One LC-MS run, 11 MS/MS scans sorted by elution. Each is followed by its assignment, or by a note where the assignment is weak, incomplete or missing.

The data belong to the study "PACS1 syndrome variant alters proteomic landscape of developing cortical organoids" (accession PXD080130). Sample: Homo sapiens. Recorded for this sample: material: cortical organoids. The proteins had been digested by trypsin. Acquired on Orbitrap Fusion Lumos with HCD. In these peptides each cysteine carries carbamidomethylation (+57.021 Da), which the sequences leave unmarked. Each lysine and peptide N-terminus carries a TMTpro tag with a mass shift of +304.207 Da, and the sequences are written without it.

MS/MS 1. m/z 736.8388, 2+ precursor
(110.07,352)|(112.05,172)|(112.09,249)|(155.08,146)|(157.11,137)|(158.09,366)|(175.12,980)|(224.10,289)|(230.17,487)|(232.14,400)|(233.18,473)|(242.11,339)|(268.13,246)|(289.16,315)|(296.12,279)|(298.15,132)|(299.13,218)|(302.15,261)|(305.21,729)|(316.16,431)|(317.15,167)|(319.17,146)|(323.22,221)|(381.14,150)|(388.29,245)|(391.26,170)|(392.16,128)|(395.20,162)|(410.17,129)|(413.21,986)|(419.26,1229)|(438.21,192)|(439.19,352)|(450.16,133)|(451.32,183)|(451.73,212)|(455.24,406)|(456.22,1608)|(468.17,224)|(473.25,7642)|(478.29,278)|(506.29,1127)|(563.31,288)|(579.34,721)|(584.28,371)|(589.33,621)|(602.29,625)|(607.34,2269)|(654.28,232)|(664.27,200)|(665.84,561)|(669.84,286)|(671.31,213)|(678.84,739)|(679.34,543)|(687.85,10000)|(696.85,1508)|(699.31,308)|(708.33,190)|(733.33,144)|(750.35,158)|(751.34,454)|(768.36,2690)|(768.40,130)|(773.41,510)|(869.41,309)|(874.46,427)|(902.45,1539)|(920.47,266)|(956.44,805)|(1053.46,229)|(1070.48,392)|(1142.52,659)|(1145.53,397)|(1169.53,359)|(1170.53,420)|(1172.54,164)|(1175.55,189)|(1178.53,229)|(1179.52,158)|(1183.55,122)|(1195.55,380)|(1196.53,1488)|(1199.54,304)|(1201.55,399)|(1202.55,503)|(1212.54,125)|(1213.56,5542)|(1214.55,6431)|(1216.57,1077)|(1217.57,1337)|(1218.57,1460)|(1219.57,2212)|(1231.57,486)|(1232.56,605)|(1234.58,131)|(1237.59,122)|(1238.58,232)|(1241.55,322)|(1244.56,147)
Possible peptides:
* NSTPS[Phospho]EPGSGR (0.99)
Explained intensity: 49%; Backbone bonds with an ion: 8 of 10; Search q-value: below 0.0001; Measured neutral mass: 1471.663 Da
Annotated peaks: 112.09 is imm. R-NH3, 155.08 is internal-PG, 157.11 is y1-H2O, 158.09 is y1-NH3, 175.12 is y1, 224.10 is internal-PGS-H2O, 232.14 is y2, 242.11 is internal-PGS, 299.13 is internal-PGSG, 302.15 is y3-NH3, 305.21 is tag ion, 319.17 is y3, 391.26 is a1, 419.26 is b1, 455.24 is y5-H2O, 456.22 is y5-NH3, 473.25 is y5, 478.29 is a2, 506.29 is b2, 579.34 is a3, 584.28 is y6-H2O, 589.33 is b3-H2O, 602.29 is y6, 607.34 is b3, 671.31 is y7-H3PO4, 687.85 is prec-H3PO4(2+), 768.36 is y8-H3PO4, 773.41 is b5-H3PO4, 869.41 is y9-H3PO4, 902.45 is b6-H3PO4, 956.44 is y10-H3PO4

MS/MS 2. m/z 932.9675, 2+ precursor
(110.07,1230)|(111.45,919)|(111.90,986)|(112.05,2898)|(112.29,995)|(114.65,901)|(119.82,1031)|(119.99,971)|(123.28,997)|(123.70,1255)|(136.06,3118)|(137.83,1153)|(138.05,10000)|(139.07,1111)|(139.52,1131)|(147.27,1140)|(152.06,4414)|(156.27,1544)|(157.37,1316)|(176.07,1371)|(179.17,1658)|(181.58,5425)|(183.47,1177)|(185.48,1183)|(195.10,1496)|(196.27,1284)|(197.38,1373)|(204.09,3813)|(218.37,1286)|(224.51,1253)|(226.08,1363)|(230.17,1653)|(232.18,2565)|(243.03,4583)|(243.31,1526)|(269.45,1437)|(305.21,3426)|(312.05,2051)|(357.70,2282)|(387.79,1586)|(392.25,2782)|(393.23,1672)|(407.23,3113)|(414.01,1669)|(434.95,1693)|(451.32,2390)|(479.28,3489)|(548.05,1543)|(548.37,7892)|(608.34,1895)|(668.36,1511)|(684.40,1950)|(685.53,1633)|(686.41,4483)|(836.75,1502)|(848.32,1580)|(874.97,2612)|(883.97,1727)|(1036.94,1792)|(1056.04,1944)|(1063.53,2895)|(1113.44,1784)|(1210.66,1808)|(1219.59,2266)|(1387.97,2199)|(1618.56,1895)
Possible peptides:
* SSPSGNTQSS[Phospho]PK (0.80)
* SSPSGNTQS[Phospho]SPK (0.05)
The fragments leave the site open.
Measured neutral mass: 1863.920 Da
Annotated peaks (best match): 305.21 is tag ion, 392.25 is b1, 451.32 is y1, 479.28 is b2, 548.37 is y2, 883.97 is prec-H3PO4(2+), 1063.53 is b8, 1219.59 is b10-H3PO4

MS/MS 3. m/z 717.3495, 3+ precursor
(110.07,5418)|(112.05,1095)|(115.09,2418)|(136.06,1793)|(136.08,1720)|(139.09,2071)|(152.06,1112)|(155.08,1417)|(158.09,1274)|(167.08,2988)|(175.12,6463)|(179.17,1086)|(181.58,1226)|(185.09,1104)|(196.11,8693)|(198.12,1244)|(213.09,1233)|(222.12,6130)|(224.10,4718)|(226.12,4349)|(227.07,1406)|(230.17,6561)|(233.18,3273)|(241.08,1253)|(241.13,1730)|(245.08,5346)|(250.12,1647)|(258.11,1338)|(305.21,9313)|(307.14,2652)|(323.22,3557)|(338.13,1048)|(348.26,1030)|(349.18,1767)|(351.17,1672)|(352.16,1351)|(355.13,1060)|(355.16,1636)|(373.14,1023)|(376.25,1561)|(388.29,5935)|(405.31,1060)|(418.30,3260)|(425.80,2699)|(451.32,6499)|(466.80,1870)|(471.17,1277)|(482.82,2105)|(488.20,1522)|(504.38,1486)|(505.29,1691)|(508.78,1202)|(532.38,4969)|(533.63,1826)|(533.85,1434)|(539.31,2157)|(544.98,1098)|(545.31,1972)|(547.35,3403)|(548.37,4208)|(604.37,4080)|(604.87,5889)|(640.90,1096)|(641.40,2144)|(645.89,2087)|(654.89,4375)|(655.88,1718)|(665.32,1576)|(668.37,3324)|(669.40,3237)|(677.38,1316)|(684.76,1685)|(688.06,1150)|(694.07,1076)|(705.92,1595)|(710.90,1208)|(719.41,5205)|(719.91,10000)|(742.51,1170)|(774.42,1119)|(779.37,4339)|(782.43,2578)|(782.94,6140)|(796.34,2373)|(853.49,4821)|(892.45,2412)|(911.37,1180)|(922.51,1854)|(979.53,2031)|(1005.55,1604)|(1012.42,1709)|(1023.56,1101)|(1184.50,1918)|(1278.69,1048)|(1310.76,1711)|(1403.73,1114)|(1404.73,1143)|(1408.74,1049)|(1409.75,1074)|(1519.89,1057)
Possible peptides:
* AECNIHTS[Phospho]PSPGIQVR (0.85)
Explained intensity: 18%; Backbone bonds with an ion: 8 of 15; Measured neutral mass: 2149.027 Da
Annotated peaks: 110.07 is imm. H, 158.09 is y1-NH3, 175.12 is y1, 305.21 is tag ion, 348.26 is a1, 376.25 is b1, 505.29 is b2, 665.32 is b3, 669.40 is y6, 779.37 is b4, 853.49 is y8, 892.45 is b5, 922.51 is y9-H3PO4, 1023.56 is y10-H3PO4

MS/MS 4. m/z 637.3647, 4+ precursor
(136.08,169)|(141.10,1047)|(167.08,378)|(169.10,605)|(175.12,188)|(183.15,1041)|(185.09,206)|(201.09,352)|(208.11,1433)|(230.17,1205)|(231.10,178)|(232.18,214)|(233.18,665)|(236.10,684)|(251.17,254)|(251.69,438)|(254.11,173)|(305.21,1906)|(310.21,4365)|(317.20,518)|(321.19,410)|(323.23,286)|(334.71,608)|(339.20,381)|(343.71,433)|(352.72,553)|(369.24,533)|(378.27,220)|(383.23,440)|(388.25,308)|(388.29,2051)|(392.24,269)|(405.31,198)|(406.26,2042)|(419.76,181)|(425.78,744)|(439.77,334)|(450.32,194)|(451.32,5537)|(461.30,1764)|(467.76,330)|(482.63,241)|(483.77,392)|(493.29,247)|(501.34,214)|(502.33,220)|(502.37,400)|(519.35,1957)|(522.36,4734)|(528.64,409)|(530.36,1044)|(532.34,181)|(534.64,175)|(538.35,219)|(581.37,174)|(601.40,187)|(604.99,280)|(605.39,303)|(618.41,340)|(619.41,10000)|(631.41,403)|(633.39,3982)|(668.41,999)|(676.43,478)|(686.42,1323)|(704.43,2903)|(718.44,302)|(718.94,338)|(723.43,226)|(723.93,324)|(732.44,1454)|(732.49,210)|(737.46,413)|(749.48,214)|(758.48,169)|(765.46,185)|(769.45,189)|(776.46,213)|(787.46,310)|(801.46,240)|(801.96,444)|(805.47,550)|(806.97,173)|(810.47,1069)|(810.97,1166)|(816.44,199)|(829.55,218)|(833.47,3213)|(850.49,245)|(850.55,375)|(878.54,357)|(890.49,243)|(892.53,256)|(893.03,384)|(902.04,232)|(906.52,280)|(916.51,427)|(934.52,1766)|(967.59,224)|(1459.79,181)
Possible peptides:
* TLNAETPKSS[Phospho]PLPAK (0.80)
* TLNAETPKS[Phospho]SPLPAK (0.15)
The fragments leave the site open.
Measured neutral mass: 2545.430 Da
Annotated peaks (best match): 141.10 is internal-PA-CO, 169.10 is internal-PA, 201.09 is internal-AE, 231.10 is internal-ET, 305.21 is tag ion, 310.21 is y3(2+), 378.27 is a1, 406.26 is b1, 451.32 is y1, 501.34 is b2-H2O, 502.37 is internal-PK-CO, 519.35 is b2, 522.36 is y2, 530.36 is internal-PK, 601.40 is y3-H2O, 605.39 is a3, 619.41 is y3, 631.41 is internal-TPK, 633.39 is b3, 676.43 is a4, 686.42 is b4-H2O, 704.43 is b4, 718.44 is internal-TPKS, 723.43 is b8-H2O(2+), 723.93 is b8-H2O(2+) isotope, 732.44 is b8(2+), 732.49 is y4, 805.47 is a5, 806.97 is y9(2+), 810.47 is b10-H3PO4(2+), 810.97 is b10-H3PO4(2+) isotope, 816.44 is b5-NH3, 829.55 is y5, 833.47 is b5, 906.52 is a6, 916.51 is b6-H2O, 934.52 is b6

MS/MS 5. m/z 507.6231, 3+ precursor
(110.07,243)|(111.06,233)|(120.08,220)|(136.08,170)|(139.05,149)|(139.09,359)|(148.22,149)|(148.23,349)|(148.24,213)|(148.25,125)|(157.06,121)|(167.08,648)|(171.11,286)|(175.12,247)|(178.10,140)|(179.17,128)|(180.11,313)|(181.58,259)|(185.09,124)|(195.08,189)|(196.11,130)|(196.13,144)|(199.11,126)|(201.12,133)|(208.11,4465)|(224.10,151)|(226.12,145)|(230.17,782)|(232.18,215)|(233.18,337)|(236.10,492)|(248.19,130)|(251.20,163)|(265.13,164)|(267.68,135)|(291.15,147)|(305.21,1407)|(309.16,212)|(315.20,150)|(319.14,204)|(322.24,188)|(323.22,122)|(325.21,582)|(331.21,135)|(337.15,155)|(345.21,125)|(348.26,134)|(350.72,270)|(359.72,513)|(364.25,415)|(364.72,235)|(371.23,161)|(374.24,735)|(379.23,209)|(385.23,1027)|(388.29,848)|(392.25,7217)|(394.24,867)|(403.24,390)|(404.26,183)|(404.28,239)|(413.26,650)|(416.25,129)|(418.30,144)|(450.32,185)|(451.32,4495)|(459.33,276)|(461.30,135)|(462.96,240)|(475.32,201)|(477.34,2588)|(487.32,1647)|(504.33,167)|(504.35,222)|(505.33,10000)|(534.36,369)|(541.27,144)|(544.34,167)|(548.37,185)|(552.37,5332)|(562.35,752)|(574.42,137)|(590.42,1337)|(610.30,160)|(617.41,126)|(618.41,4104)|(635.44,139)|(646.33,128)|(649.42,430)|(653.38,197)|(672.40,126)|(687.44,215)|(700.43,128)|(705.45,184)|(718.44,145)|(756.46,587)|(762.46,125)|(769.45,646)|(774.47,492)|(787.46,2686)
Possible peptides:
* SLLSS[Phospho]PTK (0.99)
Explained intensity: 61%; Backbone bonds with an ion: 7 of 7; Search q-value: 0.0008; Measured neutral mass: 1519.847 Da
Annotated peaks: 171.11 is internal-PT-CO, 199.11 is internal-PT, 201.12 is internal-LS, 267.68 is y2-H2O(2+), 305.21 is tag ion, 325.21 is y3(2+), 359.72 is y4-H3PO4(2+), 364.25 is a1, 392.25 is b1, 403.24 is y5-H3PO4(2+), 451.32 is y1, 477.34 is a2, 487.32 is b2-H2O, 505.33 is b2, 534.36 is y2-H2O, 552.37 is y2, 590.42 is a3, 618.41 is b3, 649.42 is y3, 687.44 is b4-H2O, 705.45 is b4, 718.44 is y4-H3PO4, 774.47 is b5-H3PO4

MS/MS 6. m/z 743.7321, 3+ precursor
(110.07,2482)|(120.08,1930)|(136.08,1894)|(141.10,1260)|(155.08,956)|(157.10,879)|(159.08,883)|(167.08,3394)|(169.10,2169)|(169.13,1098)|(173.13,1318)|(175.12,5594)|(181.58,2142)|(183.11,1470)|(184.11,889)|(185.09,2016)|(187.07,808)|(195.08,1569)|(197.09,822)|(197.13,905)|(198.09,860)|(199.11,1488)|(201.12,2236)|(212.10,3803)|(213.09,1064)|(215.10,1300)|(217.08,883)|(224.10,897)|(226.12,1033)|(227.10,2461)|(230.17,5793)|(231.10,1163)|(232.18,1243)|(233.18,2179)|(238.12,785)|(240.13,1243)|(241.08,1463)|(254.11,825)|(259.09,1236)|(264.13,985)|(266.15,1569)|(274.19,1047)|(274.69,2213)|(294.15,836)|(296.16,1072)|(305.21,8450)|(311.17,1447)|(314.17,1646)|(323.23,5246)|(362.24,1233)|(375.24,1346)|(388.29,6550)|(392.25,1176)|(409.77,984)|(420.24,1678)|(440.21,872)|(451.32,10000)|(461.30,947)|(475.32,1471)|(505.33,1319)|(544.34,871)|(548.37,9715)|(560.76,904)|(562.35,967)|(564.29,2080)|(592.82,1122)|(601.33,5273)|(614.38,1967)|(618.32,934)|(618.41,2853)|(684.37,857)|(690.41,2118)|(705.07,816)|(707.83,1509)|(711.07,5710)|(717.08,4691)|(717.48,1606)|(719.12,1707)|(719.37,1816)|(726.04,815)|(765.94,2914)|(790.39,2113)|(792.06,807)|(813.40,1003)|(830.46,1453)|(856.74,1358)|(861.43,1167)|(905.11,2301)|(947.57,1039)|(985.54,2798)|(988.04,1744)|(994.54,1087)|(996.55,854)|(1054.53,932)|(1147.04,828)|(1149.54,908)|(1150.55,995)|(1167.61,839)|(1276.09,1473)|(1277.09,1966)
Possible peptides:
* SLLVTELGSSRT[Phospho]PETVR (0.95)
Explained intensity: 21%; Backbone bonds with an ion: 9 of 16; Measured neutral mass: 2228.174 Da
Annotated peaks: 175.12 is y1, 274.19 is y2, 305.21 is tag ion, 375.24 is y3, 392.25 is b1, 505.33 is b2, 592.82 is y11-H3PO4(2+), 601.33 is y5, 618.41 is b3, 684.37 is y6-H3PO4, 711.07 is prec-H3PO4(3+), 717.48 is b4, 765.94 is b12-H3PO4(2+), 947.57 is b6

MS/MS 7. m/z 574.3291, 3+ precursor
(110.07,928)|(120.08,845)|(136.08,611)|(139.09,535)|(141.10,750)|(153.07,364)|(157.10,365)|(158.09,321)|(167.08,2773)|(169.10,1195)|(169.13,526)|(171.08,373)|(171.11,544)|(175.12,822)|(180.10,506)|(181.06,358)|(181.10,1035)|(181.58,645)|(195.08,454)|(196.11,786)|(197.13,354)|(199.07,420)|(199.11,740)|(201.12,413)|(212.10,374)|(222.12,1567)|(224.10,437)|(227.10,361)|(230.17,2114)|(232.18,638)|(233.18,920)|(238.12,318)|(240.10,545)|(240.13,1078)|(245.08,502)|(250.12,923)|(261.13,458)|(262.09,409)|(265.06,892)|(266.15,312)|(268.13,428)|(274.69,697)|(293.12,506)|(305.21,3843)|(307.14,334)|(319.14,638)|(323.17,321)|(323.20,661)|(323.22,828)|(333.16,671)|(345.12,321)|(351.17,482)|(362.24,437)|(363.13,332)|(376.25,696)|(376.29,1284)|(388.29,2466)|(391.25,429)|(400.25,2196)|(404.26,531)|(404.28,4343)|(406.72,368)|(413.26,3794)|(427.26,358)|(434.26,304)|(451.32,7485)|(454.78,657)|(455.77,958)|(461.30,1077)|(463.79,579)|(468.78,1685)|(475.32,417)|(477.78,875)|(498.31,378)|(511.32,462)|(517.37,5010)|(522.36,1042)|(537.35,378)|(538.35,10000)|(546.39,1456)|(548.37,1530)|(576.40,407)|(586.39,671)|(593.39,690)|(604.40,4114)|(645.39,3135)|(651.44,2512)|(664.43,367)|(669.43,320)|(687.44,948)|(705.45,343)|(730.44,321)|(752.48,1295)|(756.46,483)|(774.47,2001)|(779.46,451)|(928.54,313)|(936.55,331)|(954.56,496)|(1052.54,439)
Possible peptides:
* VLSTS[Phospho]PTISK (0.98)
Explained intensity: 41%; Backbone bonds with an ion: 8 of 9; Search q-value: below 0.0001; Measured neutral mass: 1719.965 Da
Annotated peaks: 305.21 is tag ion, 376.29 is a1, 404.28 is b1, 451.32 is y1, 517.37 is b2, 538.35 is y2, 576.40 is a3, 586.39 is b3-H2O, 604.40 is b3, 651.44 is y3, 687.44 is b4-H2O, 705.45 is b4, 752.48 is y4, 774.47 is b5-H3PO4, 1052.54 is b7-H2O

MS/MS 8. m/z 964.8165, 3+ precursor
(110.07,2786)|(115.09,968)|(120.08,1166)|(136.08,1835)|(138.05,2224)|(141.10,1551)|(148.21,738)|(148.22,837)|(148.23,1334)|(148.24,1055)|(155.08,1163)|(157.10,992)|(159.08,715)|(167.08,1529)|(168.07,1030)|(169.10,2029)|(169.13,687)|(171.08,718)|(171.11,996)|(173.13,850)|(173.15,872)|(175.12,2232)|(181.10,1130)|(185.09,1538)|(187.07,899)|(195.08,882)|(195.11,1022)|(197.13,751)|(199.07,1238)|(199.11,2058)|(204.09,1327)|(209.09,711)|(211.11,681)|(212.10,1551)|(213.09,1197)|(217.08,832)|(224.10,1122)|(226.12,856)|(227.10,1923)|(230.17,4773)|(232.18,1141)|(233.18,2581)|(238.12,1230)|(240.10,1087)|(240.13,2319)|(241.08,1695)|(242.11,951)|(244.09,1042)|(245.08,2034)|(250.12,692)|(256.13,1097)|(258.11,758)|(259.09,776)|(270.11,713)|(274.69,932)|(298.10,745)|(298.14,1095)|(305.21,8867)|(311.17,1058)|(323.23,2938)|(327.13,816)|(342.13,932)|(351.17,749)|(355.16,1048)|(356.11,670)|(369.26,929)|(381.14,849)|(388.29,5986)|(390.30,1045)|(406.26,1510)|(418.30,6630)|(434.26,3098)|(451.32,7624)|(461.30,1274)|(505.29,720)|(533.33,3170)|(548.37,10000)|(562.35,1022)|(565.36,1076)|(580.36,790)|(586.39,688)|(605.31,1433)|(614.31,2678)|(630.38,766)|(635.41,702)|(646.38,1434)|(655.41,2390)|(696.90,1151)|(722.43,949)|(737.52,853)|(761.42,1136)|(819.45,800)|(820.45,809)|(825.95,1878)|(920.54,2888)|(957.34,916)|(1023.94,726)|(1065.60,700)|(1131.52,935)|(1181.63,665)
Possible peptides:
* LPAS[Phospho]PSGSEDLSSVSSSPTSSPK (0.80)
* LPASPS[Phospho]GSEDLSSVSSSPTSSPK (0.05)
The fragments leave the site open.
Measured neutral mass: 2891.428 Da
Annotated peaks (best match): 224.10 is internal-PSG-H2O, 242.11 is internal-PSG, 274.69 is y2(2+), 305.21 is tag ion, 390.30 is a1, 418.30 is b1, 451.32 is y1, 548.37 is y2, 586.39 is b3, 635.41 is y3, 655.41 is b4-H3PO4, 722.43 is y4, 920.54 is y6, 1181.63 is y9

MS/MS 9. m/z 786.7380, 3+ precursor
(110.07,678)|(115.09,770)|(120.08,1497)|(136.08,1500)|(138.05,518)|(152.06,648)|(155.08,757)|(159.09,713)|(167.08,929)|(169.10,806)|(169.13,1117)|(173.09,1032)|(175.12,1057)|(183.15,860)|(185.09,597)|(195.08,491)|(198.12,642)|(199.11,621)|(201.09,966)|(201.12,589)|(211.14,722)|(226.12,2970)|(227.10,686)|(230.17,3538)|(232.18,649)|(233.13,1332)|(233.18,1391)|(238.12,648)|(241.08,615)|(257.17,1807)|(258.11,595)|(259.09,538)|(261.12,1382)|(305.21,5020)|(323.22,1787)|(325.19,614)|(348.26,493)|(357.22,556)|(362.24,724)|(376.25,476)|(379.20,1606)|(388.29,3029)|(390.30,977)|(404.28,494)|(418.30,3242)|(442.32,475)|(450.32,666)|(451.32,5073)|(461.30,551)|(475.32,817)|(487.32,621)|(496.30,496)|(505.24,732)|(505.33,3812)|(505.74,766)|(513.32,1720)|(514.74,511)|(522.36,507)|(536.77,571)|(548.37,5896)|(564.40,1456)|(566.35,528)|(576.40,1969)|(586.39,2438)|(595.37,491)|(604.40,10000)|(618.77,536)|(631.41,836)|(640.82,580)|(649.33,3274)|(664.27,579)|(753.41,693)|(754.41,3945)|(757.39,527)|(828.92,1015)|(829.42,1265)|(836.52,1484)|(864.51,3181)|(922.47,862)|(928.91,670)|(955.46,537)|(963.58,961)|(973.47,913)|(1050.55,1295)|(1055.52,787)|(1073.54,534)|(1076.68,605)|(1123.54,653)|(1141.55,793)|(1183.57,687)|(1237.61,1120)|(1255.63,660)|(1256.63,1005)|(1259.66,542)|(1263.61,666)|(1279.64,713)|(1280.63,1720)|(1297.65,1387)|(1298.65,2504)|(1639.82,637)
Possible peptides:
* LSVPYVPQVTDEDRLS[Phospho]R (0.99)
Explained intensity: 39%; Backbone bonds with an ion: 6 of 16; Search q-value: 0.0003; Measured neutral mass: 2357.192 Da
Annotated peaks: 136.08 is imm. Y, 175.12 is y1, 257.17 is y4-H3PO4(2+), 305.21 is tag ion, 325.19 is internal-VPQ, 357.22 is y3-H3PO4, 379.20 is y6-H3PO4(2+), 390.30 is a1, 418.30 is b1, 487.32 is b2-H2O, 505.33 is b2, 513.32 is y4-H3PO4, 536.77 is y9-H3PO4(2+), 576.40 is a3, 586.39 is b3-H2O, 604.40 is b3, 649.33 is y11-H3PO4(2+), 757.39 is y6-H3PO4, 828.92 is y14-H3PO4(2+), 829.42 is y14-H3PO4(2+) isotope, 836.52 is a5, 864.51 is b5, 963.58 is b6, 973.47 is y8-H3PO4, 1297.65 is y11-H3PO4

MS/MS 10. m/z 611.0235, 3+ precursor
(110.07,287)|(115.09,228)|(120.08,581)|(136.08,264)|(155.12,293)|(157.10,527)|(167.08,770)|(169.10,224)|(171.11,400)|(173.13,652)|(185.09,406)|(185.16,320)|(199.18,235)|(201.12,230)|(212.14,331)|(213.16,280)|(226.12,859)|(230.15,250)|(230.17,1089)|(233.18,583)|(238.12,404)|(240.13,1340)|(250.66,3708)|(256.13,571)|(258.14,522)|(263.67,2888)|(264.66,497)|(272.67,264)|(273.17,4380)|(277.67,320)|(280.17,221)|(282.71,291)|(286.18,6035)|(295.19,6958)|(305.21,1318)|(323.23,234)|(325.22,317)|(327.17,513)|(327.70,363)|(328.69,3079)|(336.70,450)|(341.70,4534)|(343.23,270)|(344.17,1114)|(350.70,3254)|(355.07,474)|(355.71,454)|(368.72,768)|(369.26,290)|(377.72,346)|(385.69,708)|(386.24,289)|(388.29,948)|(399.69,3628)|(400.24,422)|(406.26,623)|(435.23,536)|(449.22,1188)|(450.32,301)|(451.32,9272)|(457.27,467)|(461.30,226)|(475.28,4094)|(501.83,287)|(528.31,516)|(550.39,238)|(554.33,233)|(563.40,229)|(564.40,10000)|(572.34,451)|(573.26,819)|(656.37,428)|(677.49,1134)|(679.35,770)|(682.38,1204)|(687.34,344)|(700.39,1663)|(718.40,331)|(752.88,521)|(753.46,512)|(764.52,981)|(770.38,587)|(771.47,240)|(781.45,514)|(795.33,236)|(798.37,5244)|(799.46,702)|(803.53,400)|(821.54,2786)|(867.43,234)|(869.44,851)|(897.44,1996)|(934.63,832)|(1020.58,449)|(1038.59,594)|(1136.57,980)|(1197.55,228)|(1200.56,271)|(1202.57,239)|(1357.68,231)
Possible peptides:
* TS[Phospho]PQVLGSILK (0.99)
Explained intensity: 40%; Backbone bonds with an ion: 9 of 10; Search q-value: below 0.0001; Measured neutral mass: 1830.049 Da
Annotated peaks: 240.13 is internal-LGS-H2O, 258.14 is internal-LGS, 282.71 is y2(2+), 305.21 is tag ion, 406.26 is b1, 451.32 is y1, 475.28 is b2-H3PO4, 564.40 is y2, 572.34 is b3-H3PO4, 573.26 is b2, 677.49 is y3, 700.39 is b4-H3PO4, 764.52 is y4, 770.38 is a4, 798.37 is b4, 799.46 is b5-H3PO4, 803.53 is y5-H2O, 821.54 is y5, 869.44 is a5, 897.44 is b5, 934.63 is y6, 1136.57 is b8-H2O

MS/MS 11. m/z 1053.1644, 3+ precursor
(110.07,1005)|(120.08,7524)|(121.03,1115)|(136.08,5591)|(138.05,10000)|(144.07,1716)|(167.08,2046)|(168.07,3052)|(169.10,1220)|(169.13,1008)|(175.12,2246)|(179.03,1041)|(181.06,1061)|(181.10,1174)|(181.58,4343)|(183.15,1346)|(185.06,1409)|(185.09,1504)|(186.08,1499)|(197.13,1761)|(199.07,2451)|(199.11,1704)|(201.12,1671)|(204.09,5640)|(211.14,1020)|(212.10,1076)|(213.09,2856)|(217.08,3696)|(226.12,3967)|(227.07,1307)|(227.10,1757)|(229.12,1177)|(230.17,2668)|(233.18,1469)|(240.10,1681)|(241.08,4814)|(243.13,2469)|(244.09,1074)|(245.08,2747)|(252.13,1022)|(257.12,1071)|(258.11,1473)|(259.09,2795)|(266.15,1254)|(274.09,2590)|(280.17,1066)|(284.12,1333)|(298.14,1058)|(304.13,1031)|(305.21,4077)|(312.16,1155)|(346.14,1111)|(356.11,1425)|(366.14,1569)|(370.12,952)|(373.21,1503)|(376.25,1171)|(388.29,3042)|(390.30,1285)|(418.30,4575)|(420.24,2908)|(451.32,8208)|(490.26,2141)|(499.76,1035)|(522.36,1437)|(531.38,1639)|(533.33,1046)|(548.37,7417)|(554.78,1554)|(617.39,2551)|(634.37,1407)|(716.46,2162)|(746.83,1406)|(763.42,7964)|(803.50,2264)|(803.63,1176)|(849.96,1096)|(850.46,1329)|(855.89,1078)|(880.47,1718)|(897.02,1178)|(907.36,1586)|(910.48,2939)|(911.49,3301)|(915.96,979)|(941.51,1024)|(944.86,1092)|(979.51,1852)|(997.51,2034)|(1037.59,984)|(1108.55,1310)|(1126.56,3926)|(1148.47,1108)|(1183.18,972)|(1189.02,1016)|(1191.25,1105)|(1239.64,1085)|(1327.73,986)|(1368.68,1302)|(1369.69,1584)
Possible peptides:
* DLTEFSELEYSEMGSSFSVS[Phospho]PK (0.98)
Explained intensity: 34%; Backbone bonds with an ion: 11 of 21; Measured neutral mass: 3156.471 Da
Annotated peaks: 120.08 is imm. F, 136.08 is imm. Y, 305.21 is tag ion, 420.24 is b1, 451.32 is y1, 533.33 is b2, 548.37 is y2, 617.39 is y3-H3PO4, 634.37 is b3, 716.46 is y4-H3PO4, 763.42 is b4, 803.50 is y5-H3PO4, 910.48 is b5, 911.49 is b5 isotope, 979.51 is b6-H2O, 997.51 is b6, 1037.59 is y7-H3PO4, 1108.55 is b7-H2O, 1126.56 is b7, 1189.02 is y18-H2O(2+), 1239.64 is b8, 1368.68 is b9, 1369.69 is b9 isotope